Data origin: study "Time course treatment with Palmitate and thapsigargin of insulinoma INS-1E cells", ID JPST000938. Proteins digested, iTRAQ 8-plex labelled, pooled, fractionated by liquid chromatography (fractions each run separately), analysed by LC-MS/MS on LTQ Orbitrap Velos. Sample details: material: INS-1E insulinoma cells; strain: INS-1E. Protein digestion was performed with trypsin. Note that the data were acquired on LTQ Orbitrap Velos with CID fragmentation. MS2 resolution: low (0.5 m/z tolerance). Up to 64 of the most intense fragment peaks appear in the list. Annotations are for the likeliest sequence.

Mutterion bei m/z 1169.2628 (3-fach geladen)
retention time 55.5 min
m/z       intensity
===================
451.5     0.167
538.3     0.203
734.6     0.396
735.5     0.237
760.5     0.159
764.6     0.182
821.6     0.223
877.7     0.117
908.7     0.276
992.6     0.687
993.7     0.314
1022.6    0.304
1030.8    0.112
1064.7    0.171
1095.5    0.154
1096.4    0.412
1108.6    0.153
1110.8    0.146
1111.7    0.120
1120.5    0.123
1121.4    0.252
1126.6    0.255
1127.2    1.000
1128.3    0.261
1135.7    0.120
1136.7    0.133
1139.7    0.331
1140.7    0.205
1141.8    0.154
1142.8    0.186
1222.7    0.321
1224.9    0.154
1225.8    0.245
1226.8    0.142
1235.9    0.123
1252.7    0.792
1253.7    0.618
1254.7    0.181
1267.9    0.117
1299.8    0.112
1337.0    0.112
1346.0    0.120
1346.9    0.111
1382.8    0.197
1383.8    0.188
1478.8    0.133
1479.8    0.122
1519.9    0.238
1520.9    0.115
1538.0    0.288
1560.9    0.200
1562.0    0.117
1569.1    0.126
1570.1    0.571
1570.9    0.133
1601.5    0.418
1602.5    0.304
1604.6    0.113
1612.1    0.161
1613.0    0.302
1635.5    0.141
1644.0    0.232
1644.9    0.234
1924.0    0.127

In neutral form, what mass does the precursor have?
The calculation (m/z − 1.00728) × 3 returns 3504.767 Da.

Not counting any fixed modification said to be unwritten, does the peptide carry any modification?
Yes, the peptide has acetylation on the N-terminus, an iTRAQ 8-plex tag on K4, oxidation on M11, oxidation on M12, carbamidomethylation on C16 and an iTRAQ 8-plex tag on K25.

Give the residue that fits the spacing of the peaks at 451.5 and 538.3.
Observed 86.8, residue mass 87.0, matched to serine (S).

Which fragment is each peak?
451.5 (y1) | 538.3 (y2) | 734.6 (y4) | 821.6 (y5) | 908.7 (y6) | 1022.6 (y7) | 1135.7 (y8) | 1222.7 (y9) | 1382.8 (y10) | 1519.9 (y11) | 760.5 (y11 2+) | 764.6 (b4) | 877.7 (b5) | 992.6 (b6) | 1139.7 (b7) | 1252.7 (b8) | 1478.8 (b10) | 1142.8 (b16 2+) | 1299.8 (b19 2+) | 735.5 (y4 isotope) | 993.7 (b6 isotope) | 1140.7 (b7 isotope) | 1253.7 (b8 isotope) | 1383.8 (y10 isotope) | 1479.8 (b10 isotope) | 1520.9 (y11 isotope)

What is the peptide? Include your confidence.
(+42.01)-AAFK(+304.21)LDFLPEM(+15.99)M(+15.99)VDHC(+57.02)SLNSSPVSK(+304.21)
How sure: high, 99%

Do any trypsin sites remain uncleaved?
The chain stayed uncut after K4, which makes 1.

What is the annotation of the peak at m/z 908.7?
The ion at m/z 908.7 is y6, corresponding to the last 6 residues (SSPVSK), charge 1+.

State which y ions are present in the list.
y1, y2, y4, y5, y6, y7, y8, y9, y10 and y11.

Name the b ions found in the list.
b4, b5, b6, b7, b8, b10, b16 and b19.